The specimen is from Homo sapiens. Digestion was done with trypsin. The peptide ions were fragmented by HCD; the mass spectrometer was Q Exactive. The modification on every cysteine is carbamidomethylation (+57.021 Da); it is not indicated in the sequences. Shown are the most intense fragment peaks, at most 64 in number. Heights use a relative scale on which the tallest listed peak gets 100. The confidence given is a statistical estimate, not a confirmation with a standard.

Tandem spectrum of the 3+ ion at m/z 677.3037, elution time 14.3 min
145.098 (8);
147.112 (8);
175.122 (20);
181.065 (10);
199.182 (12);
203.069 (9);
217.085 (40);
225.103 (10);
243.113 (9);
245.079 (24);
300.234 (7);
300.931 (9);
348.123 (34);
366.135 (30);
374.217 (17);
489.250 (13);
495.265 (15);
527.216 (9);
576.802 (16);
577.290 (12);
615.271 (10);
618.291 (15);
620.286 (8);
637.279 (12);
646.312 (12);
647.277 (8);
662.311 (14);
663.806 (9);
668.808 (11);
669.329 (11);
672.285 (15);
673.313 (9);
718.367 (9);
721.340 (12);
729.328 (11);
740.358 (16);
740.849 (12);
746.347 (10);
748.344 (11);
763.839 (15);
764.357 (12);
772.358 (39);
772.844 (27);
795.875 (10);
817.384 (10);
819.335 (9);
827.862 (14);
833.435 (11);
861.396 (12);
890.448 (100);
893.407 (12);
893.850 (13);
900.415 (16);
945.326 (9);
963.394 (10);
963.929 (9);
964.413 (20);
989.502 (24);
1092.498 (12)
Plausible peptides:
#1 DENQSINHQM(+15.99)AQEDAQR - near certain, 99%
Chemical formula: C78H124N28O34S; Calculated mass: 2028.8555 Da; Share of listed intensity explained: 34%; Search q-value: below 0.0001; Source protein: Annexin A7 (ANXA7, P20073); Position in protein: 332-348; Organism: Homo sapiens; Measured neutral mass: 2028.889 Da; Order taken from the database: D1-E2, N3-Q4, S5-I6, A15-Q16
Annotation: a2 (217.085), y13 2+ (772.358), b2 (245.079), y1 (175.122), y8 (964.413), y3 (374.217), y13-CH4SO 2+ (740.358), y5 (618.291), y11 2+ (672.285), y13-NH3 2+ (763.839), y14-NH3 2+ (827.862), y4 (489.250), y15 2+ (893.407), y9 (1092.498), y6-NH3 (729.328), y6 (746.347), y7 (817.384), y10 2+ (615.271)